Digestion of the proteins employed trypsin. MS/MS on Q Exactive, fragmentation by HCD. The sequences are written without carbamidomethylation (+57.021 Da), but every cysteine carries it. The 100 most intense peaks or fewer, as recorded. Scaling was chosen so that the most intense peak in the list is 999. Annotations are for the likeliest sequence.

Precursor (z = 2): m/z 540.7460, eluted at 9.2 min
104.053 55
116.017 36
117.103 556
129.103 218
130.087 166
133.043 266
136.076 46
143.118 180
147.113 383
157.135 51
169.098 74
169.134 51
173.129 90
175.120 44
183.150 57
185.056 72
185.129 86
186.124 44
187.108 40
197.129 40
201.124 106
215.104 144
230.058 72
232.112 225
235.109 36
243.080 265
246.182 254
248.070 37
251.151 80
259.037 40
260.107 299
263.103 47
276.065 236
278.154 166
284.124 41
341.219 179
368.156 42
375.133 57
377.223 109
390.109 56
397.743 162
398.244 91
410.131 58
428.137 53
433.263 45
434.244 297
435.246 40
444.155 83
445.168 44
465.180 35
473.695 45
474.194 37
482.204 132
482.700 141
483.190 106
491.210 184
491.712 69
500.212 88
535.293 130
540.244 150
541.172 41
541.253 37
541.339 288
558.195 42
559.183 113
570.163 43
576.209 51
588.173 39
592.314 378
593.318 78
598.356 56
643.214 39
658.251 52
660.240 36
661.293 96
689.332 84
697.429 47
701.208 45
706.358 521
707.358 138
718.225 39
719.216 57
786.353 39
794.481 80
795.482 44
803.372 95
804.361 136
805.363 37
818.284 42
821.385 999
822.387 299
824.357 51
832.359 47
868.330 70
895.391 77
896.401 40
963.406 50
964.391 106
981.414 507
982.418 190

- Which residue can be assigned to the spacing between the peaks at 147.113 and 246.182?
  The residue mass of valine (V) is 99.068, which matches the gap of 99.069.

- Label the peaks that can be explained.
  imm(M) = 104.053, y1-H2O = 129.103, y1-NH3 = 130.087, imm(C(cam)) = 133.043, y1 = 147.113, a2 = 232.112, y2 = 246.182, int(CD-CO) = 248.070, b2 = 260.107, int(CD) = 276.065, b3 = 375.133, y3 = 377.223, int(CDN) = 390.109, y4 = 434.244, y4 13C = 435.246, y9-H2O^2 = 482.204, y9-NH3^2 = 482.700, y9^2 = 491.210, y9^2 13C = 491.712, y5 = 535.293, y6 = 592.314, y6 13C = 593.318, y7-NH3 = 689.332, y7 = 706.358, y7 13C = 707.358, y8-H2O = 803.372, y8-NH3 = 804.361, y8-NH3 13C = 805.363, b8-NH3 = 818.284, y8 = 821.385, y8 13C = 822.387, y9-H2O = 963.406, y9-NH3 = 964.391, y9 = 981.414, y9 13C = 982.418

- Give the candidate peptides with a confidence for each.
  VCDNGTGMVK, very strong, 99%

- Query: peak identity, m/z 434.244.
  m/z 434.244 represents y4, namely the last 4 residues (GMVK), charge 1+.